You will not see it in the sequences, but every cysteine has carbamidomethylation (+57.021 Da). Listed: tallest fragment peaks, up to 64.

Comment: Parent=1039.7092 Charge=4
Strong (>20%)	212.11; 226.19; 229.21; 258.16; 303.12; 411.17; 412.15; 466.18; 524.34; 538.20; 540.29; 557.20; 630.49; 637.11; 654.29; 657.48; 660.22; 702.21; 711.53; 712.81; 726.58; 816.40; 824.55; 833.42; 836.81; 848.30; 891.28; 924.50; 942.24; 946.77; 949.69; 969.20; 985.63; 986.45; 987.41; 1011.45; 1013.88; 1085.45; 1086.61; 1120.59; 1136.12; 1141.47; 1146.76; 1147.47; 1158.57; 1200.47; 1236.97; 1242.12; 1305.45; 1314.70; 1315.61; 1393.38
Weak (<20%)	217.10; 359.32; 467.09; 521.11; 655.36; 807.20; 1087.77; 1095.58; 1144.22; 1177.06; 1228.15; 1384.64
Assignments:
- y2+, 303.12
- y5+, 660.22
- y8+, 986.45
- y9+, 1085.45
- y10+, 1200.47
- y11+, 1314.70
- y14++, 833.42
- y21++, 1144.22
- y32+++, 1146.76
- b2+, 229.21
- b8+, 816.40
- b7-NH3+, 702.21
- y23++ or b25-H2O++, 1236.97
Likeliest peptide: NNNSAAFPPTDENPSQGQGSSSSDTTIHNDVPNDNNEQR, 90%
Calculated mass: 4154.7670 Da
Mass error: +9.8 ppm
Share of listed intensity explained: 23%
Backbone bonds with an ion: 11 of 38
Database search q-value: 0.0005
Source protein: Protein SAN1 (SAN1, P22470)
Species: Saccharomyces cerevisiae
Precursor neutral mass: 4154.808 Da

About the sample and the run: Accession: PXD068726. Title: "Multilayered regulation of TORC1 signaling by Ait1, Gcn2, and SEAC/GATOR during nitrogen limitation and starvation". Sample: Saccharomyces cerevisiae. Proteins reduced/alkylated (TCEP, iodoacetamide), digested with LysC then trypsin, C18 desalted, phosphopeptides enriched with Ti(IV)-IMAC (flow-through kept for total protein); label-free LC-MS/MS on Orbitrap Fusion Lumos. Digestion protease: trypsin. Instrument | Orbitrap Fusion Lumos. Fragments were measured at unit resolution, so match them within 0.5 m/z.